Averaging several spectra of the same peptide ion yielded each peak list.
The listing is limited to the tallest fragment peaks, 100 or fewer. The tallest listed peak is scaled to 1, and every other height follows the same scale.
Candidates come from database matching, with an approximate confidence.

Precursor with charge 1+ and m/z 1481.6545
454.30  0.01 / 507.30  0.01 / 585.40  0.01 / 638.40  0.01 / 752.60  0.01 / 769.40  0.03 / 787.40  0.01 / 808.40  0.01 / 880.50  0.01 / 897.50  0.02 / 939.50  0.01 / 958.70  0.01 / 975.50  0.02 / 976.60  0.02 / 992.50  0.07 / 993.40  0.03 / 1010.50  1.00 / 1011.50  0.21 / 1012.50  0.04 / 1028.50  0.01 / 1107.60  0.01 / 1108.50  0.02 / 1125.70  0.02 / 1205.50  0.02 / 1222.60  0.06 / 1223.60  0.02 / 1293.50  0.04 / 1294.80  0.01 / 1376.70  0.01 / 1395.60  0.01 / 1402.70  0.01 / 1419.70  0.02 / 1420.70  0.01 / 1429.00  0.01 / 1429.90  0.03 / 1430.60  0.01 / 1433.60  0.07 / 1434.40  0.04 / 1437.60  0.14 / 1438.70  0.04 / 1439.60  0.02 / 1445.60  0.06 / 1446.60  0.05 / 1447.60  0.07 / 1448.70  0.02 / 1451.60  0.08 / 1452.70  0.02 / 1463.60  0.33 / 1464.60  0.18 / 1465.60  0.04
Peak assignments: {"769.40": "y7", "975.50": "b9", "1010.50": "y9", "1011.50": "y9 isotope", "1222.60": "y11", "1223.60": "y11 isotope", "1463.60": "precursor-H2O"}
Assignment: STAPDLQMMASACR (confident)
Modified residues: none | Chemical formula: C58H100N18O21S3 | Monoisotopic mass: 1480.6473 Da | Share of listed intensity explained: 55% | Bonds covered: 4 of 13 | Order not fixed by the main ion series: S1-A3, P4-D5, L6-Q7, A10-R14

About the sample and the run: The sample under study is from Gallus gallus. The spectra were recorded with CID fragmentation. Fragment m/z values are accurate only to about 0.5.